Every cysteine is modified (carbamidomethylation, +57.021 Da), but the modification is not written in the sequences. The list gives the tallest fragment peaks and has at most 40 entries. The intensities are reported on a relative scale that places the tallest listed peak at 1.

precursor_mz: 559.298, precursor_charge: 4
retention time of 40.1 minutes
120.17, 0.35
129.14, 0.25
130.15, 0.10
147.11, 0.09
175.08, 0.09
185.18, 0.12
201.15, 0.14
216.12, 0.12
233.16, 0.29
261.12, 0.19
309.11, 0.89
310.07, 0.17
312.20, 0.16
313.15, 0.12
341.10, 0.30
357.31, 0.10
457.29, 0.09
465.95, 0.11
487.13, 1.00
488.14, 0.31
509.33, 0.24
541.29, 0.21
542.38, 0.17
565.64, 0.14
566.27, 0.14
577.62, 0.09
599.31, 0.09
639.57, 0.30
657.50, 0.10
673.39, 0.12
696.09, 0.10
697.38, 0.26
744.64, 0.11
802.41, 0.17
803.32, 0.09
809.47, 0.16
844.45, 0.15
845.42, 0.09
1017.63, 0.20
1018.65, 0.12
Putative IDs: {"DLKPENFLFLSKDENSPLK": "99%"}
Modifications: none | Calculated monoisotopic mass: 2233.1630 Da | Matched intensity: 39% | Bonds covered: 7 of 18 | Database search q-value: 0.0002 | Measured neutral mass: 2233.163 Da
What each peak is: 120.17: F immonium | 129.14: y1-H2O | 147.11: y1 | 201.15: a2 | 357.31: y3 or b3 | 465.95: y8++ | 509.33: y9++ | 541.29: y5-NH3 | 566.27: b5-NH3 or y10++ | 639.57: y11++ | 696.09: y12++ | 697.38: b6 | 802.41: y7 | 803.32: y7 iso1 | 844.45: b7 | 845.42: b7 iso1 | 1017.63: y9 | 1018.65: y9 iso1

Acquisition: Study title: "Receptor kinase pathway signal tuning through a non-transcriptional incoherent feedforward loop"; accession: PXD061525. In terms of species, the sample is from Arabidopsis thaliana. The sample: treatment: mock; material: seedlings; time: 2 h treatment; extract: anti-GFP immunoprecipitate, MAKR5 gel band 60-100 kDa. Proteins were digested with trypsin. Source instrument: Orbitrap Fusion. The fragment scans are low resolution (about ±0.5 m/z).